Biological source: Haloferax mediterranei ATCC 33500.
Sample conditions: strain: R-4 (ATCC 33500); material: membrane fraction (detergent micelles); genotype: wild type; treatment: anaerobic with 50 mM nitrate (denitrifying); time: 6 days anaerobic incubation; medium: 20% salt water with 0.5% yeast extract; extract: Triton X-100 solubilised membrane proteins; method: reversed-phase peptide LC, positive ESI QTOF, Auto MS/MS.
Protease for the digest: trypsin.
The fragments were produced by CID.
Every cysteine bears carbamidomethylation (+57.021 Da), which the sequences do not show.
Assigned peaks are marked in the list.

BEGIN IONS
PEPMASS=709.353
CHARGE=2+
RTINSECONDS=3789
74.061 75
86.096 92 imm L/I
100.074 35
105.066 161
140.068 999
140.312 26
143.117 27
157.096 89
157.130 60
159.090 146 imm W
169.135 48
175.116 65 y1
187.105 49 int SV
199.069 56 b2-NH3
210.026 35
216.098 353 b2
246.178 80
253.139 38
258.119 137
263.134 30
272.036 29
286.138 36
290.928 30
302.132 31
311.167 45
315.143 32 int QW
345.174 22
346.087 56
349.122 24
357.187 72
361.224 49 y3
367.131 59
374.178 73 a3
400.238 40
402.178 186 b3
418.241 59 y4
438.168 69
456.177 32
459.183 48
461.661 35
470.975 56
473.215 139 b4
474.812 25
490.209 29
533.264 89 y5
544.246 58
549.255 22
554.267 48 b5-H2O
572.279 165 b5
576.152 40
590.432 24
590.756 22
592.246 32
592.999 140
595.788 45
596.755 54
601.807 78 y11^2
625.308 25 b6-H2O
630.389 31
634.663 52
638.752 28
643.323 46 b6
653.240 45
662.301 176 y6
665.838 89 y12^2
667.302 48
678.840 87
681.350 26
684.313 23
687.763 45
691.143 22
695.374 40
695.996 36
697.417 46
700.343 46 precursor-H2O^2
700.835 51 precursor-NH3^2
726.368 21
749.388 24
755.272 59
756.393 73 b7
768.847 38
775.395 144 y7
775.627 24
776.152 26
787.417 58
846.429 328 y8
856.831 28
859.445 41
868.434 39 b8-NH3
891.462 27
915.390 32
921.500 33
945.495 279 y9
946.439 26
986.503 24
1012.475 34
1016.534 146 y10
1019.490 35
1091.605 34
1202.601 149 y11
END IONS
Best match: SQWAVALEDGSVR
Certainty: good, 90%
PTMs: none
Share of listed intensity explained: 44%
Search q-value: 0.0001
Order taken from the database: S11-V12